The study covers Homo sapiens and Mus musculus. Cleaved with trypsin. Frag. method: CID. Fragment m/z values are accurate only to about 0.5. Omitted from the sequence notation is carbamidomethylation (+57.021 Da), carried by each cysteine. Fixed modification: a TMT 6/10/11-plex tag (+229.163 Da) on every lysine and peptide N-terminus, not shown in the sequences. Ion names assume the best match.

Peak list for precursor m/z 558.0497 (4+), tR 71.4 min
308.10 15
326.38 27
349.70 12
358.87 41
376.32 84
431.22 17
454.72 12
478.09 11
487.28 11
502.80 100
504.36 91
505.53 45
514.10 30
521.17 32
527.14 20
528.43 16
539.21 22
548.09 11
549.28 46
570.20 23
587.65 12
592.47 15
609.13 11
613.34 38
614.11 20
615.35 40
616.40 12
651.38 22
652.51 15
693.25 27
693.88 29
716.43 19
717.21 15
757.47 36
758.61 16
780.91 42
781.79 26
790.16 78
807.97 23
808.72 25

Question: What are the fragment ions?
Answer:
y1: 376.32
y2: 504.36
y3: 651.38
y3²⁺: 326.38
y5²⁺: 454.72
y6²⁺: 528.43
y8²⁺: 613.34
y9²⁺: 693.25
y10²⁺: 757.47
y11²⁺: 807.97
b4: 615.35
b5: 716.43
b7²⁺: 502.80
b12²⁺: 790.16
y2-NH3: 487.28
b12-H2O²⁺: 780.91
b4 M+1: 616.40

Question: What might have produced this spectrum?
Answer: GNTLTQCLGFQEFQK (confidence 0.99)

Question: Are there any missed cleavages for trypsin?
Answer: No missed sites.

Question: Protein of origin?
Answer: Spectrin beta chain, erythrocytic (Sptb, P15508, Mus musculus), residues 1153 to 1167.